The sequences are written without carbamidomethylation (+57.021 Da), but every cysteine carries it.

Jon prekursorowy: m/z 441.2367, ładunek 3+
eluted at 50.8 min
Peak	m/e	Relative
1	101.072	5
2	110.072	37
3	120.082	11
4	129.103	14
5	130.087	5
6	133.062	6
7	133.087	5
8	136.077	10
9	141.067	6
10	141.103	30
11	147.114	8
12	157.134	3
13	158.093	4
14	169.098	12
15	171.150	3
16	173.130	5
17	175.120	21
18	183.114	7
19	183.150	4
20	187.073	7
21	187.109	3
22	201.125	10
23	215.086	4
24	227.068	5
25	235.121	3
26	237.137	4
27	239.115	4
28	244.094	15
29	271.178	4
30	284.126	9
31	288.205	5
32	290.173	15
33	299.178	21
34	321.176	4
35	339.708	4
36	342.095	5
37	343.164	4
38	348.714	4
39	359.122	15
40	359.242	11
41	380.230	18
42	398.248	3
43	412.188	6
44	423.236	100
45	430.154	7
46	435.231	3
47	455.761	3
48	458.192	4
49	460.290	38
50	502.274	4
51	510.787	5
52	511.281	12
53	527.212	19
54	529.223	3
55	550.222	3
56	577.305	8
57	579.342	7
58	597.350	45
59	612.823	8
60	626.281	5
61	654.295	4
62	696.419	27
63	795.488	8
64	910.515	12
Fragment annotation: y1 at 175.120, y2 at 288.205, y3 at 359.242, y4 at 460.290, y5 at 597.350, y5(2+) at 299.178, y6 at 696.419, y6(2+) at 348.714, y7 at 795.488, y7(2+) at 398.248, y8 at 910.515, y8(2+) at 455.761, y10(2+) at 577.305, y11(2+) at 612.823, b2 at 169.098, b3 at 284.126, b4 at 412.188, b5 at 527.212, b6 at 626.281, y1-17 at 158.093, y2-17 at 271.178, y5-18 at 579.342, y5-18(2+) at 290.173, y6-18(2+) at 339.708, y9-18(2+) at 510.787, y9-17(2+) at 511.281, a2 at 141.103, precursor-18(3+) at 435.231, int. AD at 187.073, int. VH at 237.137, int. HT at 239.115, int. DQ at 244.094, int. QDV at 343.164, int. DQD at 359.122, int. HTAL at 423.236, int. DQDV at 458.192, Q immonium at 101.072, H immonium at 110.072
Proposed sequence: PADQDVVHTALR [0.99]
PTMs: none | Molecular formula: C56H92N18O19 | Monoisotopic mass: 1320.6786 Da | Matched intensity: 77% | Bonds covered: 11 of 11 | Protein: Mitochondrial coenzyme A diphosphatase NUDT8 (NUDT8, Q8WV74) | Taxon: Homo sapiens | Neutral mass: 1320.688 Da | Stretches of unproven order: none

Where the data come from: Taxon: Homo sapiens. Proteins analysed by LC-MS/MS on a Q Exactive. Fragmentation mode: HCD.